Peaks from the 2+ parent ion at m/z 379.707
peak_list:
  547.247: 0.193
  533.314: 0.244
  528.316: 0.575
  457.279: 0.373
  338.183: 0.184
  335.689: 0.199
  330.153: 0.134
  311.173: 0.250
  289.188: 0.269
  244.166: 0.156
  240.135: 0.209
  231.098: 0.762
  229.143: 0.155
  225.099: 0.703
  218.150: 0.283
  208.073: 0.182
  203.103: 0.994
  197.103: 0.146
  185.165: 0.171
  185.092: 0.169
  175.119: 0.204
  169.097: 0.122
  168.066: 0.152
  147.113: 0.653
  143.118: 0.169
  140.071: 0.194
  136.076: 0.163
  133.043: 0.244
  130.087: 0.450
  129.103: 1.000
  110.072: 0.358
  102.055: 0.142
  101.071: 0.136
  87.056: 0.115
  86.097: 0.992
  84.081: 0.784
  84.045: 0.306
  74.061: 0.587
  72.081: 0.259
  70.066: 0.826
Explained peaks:
147.11	y(1) +K
218.15	y(2) +A
289.19	y(3) +A
457.28	y(5) +PA
229.14	y(5)++
528.32	y(6) +A
231.10	b(2) +TE
129.10	y(1)-H2O
130.09	y(1)-NH3
74.06	a(1)
203.10	a(2)
169.10	int AP
240.14	int APA
311.17	int APAA
70.07	Imm-P
84.05	Imm-E-H2O
84.08	Imm-K-NH3
102.06	Imm-E
Candidate peptides: {"TEAPAAAK": "very high"}
Mods: none
Formula: C32H55N9O12
Matched intensity: 62%
Bond coverage: 5 of 7
Organism: Mus musculus
Observed mass: 757.399 Da

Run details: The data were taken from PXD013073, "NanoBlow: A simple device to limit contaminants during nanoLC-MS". Organism of origin: Mus musculus. The sample: material: brain tryptic digest; dose: 100 ng peptide injected. Proteins were proteolysed with trypsin. Mass spectrometer Q Exactive, fragmentation HCD.